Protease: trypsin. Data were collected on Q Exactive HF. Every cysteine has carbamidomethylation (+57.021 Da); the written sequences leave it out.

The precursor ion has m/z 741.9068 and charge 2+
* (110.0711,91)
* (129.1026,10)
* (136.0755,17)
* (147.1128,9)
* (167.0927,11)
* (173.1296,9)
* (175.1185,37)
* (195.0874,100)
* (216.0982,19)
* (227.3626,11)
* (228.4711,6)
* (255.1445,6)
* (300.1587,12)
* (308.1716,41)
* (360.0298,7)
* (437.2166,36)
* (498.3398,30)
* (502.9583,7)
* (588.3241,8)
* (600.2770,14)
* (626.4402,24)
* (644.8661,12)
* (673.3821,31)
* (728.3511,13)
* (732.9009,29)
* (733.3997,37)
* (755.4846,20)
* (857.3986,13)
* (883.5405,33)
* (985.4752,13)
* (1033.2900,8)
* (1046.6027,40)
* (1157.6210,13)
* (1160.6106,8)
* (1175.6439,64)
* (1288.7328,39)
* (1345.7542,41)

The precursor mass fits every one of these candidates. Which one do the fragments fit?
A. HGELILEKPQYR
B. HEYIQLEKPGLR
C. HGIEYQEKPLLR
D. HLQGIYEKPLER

C
Totals of matched b and y ions: 8 for A, 3 for B, 17 for C and 3 for D.

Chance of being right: 99%
Fragment ions:
* 175.1185 = y1
* 498.3398 = y4
* 626.4402 = y5
* 755.4846 = y6
* 883.5405 = y7
* 1046.6027 = y8
* 1175.6439 = y9
* 588.3241 = y9(2+)
* 1288.7328 = y10
* 644.8661 = y10(2+)
* 1345.7542 = y11
* 673.3821 = y11(2+)
* 195.0874 = b2
* 308.1716 = b3
* 437.2166 = b4
* 600.2770 = b5
* 985.4752 = b8
* 1157.6210 = y9-18
* 167.0927 = a2
* 732.9009 = prec-18(2+)
* 733.3997 = prec-17(2+)
* 110.0711 = immonium H
* 136.0755 = immonium Y